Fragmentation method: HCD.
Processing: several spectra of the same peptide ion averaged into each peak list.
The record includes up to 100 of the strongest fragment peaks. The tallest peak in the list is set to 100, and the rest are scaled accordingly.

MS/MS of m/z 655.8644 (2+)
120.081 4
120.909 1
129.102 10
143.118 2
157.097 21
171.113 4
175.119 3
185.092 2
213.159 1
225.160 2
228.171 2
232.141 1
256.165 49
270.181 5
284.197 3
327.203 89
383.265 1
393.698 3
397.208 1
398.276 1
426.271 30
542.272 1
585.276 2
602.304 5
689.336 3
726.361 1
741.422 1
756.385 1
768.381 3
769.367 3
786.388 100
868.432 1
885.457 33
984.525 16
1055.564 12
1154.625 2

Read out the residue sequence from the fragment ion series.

Precursor m/z 655.8644 at 2+ works out to 1309.714 Da neutral mass.

Stepping through the y ions from the C-terminus, beginning from water plus a proton (19.018):
y1 175.119: +156.101 = R
y2 232.141: +57.022 = G
y? 602.304: +370.163 = an unassigned stretch
y? 689.336: +87.032 = S
y? 786.388: +97.052 = P
y? 885.457: +99.069 = V
y? 984.525: +99.068 = V
y? 1055.564: +71.039 = A
y? 1154.625: +99.061 = V
Subtracting the last y ion from MH+: 156.10 = possibly R, or G + V

Take a proton (1.007) as the start and read the b series from the N-terminus:
b? 157.097: +156.090 = possibly R, or G + V
b? 256.165: +99.068 = V
b? 327.203: +71.038 = A
b? 426.271: +99.068 = V

Partial sequence: <gap 156.090>VAVVPS<gap 370.163>GR.

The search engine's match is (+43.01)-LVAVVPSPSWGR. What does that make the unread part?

156.090: (+43.01)-L, 156.090 by calculation
370.163: PSW, 370.164 by calculation
The peptide's calculated mass is 1309.714 Da.

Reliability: 99%
Peak labels:
a1 129.102
internal VA-CO 143.118
b1 157.097
internal VA 171.113
y1 175.119
internal PS 185.092
a2 228.171
y2 232.141
b2 256.165
internal VAV 270.181
b3 327.203
y7^2+ 393.698
a4 398.276
b4 426.271
y5-NH3 585.276
y5 602.304
y6 689.336
y7-H2O 768.381
y7-NH3 769.367
y7 786.388
y8-NH3 868.432
y8 885.457
y9 984.525
y10 1055.564
y11 1154.625